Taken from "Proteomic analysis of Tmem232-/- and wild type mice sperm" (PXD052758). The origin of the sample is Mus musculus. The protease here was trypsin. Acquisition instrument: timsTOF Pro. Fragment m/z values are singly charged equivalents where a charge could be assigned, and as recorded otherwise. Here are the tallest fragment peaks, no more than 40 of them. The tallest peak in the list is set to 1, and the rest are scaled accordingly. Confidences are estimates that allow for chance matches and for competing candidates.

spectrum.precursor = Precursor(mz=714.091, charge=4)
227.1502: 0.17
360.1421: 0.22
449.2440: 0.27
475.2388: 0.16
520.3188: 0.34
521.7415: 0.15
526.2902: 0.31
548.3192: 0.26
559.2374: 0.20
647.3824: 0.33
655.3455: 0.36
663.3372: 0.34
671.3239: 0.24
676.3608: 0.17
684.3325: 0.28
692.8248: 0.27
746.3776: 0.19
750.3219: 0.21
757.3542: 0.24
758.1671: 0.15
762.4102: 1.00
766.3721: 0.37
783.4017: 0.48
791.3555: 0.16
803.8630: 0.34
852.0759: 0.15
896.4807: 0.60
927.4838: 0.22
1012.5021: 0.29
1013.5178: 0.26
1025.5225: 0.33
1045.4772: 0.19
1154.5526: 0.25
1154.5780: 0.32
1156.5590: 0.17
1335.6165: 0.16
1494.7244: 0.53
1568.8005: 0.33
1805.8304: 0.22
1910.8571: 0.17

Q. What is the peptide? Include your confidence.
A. VPTHIVDYSEAEQTEEELQEEIHK (0.99)

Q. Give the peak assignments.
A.
ion	m/z
a5+	520.3188
y4+	526.2902
b5+	548.3192
b6+	647.3824
y5+	655.3455
b12++	671.3239
y11-NH3++	684.3325
y11++	692.8248
b7+	762.4102
y6-NH3+	766.3721
y6+	783.4017
y7+	896.4807
b9+	1012.5021
y8+	1025.5225
y9+	1154.5780
y12-H2O+	1494.7244
y16-H2O+	1910.8571

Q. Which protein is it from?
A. Mitochondrial Rho GTPase 2 (Rhot2, Q8JZN7), residues 51 to 74.

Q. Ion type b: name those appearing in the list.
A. b5, b6, b7, b9 and b12.